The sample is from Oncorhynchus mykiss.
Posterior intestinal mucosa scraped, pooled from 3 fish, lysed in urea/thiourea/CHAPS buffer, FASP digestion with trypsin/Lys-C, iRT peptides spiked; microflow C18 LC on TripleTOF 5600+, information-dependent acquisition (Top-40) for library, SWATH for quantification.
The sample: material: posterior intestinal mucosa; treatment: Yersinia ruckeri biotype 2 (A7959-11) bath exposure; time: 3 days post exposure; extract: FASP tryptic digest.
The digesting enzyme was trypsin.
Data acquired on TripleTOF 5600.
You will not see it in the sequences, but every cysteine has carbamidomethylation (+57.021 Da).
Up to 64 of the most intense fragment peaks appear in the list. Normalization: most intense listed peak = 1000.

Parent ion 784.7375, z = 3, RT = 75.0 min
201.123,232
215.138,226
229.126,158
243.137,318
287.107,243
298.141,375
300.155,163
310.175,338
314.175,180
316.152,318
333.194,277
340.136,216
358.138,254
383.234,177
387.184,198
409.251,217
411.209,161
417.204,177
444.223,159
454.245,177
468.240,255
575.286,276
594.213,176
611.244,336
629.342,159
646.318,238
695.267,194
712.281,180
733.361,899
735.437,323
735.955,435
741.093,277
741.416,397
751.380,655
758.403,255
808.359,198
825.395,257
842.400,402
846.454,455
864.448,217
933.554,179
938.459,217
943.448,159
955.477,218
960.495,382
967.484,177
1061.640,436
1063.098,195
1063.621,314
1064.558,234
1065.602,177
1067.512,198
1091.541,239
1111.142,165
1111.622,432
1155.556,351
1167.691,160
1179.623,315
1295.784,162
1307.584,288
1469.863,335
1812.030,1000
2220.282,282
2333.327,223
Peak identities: y2+ +WK = 333.194, y4+ +NQ = 575.286, y6+ +SA = 733.361, y7+ +L = 846.454, y8+ +N = 960.495, y9+ +M = 1091.541, y11+ +SE = 1307.584, y3-NH3+ = 444.223, y8-NH3+ = 943.448, b7-H2O+ = 758.403
Top hit: LFSTLDVLGVSEMNLSANQWK
ID confidence: 90%
Competing matches: -
Molecular formula: C105H166N26O33S
Explained intensity: 19%
Cleavages seen: 7 of 20
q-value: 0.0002
Order not fixed by the main ion series: L1-V10, S11-E12, S16-A17, N18-Q19, W20-K21